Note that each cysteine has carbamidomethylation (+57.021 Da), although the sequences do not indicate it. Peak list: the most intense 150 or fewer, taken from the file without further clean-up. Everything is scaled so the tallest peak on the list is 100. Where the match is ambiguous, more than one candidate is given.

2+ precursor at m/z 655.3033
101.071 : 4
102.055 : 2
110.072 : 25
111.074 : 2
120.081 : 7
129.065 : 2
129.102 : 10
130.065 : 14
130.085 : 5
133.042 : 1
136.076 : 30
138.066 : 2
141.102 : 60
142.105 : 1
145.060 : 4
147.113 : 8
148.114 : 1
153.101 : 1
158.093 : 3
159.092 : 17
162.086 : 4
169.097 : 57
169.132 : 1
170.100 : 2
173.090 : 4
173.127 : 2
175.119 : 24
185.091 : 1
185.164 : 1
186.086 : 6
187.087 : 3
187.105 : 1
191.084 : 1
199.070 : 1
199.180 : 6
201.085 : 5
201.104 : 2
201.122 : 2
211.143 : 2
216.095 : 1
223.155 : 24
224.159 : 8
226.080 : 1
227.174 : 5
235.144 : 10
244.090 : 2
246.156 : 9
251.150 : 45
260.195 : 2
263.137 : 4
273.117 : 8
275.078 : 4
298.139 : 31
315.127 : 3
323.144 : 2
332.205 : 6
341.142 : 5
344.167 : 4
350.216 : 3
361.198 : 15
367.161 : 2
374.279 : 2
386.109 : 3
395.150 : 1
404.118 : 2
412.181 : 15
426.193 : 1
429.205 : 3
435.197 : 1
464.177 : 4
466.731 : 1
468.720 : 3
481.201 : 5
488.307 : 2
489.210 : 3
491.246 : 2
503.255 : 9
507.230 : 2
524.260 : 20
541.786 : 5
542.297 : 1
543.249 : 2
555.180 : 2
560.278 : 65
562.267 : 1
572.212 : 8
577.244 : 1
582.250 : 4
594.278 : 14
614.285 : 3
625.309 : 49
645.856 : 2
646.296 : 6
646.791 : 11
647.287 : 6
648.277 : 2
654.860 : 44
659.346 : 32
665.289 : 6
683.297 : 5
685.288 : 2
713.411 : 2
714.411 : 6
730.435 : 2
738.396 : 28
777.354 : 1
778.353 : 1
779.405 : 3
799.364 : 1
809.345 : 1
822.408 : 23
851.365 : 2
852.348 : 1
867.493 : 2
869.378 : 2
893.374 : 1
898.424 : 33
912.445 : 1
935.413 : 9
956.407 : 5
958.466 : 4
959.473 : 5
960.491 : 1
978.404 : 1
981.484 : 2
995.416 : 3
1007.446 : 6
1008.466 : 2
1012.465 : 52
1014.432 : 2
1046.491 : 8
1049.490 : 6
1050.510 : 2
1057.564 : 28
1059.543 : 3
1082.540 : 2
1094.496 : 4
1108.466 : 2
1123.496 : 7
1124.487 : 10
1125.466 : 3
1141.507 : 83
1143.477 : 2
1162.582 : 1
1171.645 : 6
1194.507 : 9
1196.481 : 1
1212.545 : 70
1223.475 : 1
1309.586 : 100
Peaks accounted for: y(1) +R = 175.12 | y(2) +W = 361.20 | y(3) +Y = 524.26 | y(4) +T = 625.31 | y(5) +I = 738.40 | y(6) +C = 898.42 | y(7) +N = 1012.47 | y(8) +E = 1141.51 | y(9) +A = 1212.55 | b(2) +PA = 169.10 | b(3) +E = 298.14 | b(4) +N = 412.18 | b(5) +C = 572.21 | y(1)-NH3 = 158.09 | y(3)-NH3 = 507.23 | y(8)-H2O = 1123.50 | y(8)-NH3 = 1124.49 | a(2) = 141.10 | precursor-H2O 2+ = 646.30 | precursor-NH3 2+ = 646.79 | AE-CO internal = 173.09 | AE internal = 201.09 | EN-CO internal = 216.10 | EN-H2O internal = 226.08 | EN internal = 244.09 | AEN internal = 315.13 | NCIT internal = 489.21 | Imm-E = 102.06 | Imm-C(cam) = 133.04 | Imm-Y = 136.08 | Imm-W = 159.09 | a(2) 13C = 142.11 | b(2) 13C = 170.10
Leading candidate: PAENCITYWR
Match confidence: secure
Chemical formula: C58H84N16O17S; Theoretical neutral mass: 1308.5921 Da; Precursor neutral mass: 1308.592 Da

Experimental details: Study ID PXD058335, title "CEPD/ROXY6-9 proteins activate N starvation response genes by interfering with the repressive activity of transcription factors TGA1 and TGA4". Sample from Arabidopsis thaliana. Proximity labeling (TurboID) was used to identify proteins near the glutaredoxin-like protein ROXY9/CEPD in Arabidopsis roots, to understand how CEPDs activate nitrogen starvation response genes through TGA1/TGA4 transcription factors. Roots from UBQ10:HA2-TurboID-ROXY9 lines (cepd quadruple mutant background) and a UBQ10:HA2-TurboID control line, grown under full-nutrition or full-to-low nitrogen transfer regimes, were biotin-labeled in 4 independent experiments. Recorded for this sample: strain: Col-0; material: root; treatment: biotin 150 µM, 1 h; extract: streptavidin pull-down of biotinylated proteins. The sample was digested using trypsin. What were the spectra measured on? Q Exactive HF. The peak lists were processed by MaxQuant, which moves fragments of known charge to their 1+ m/z.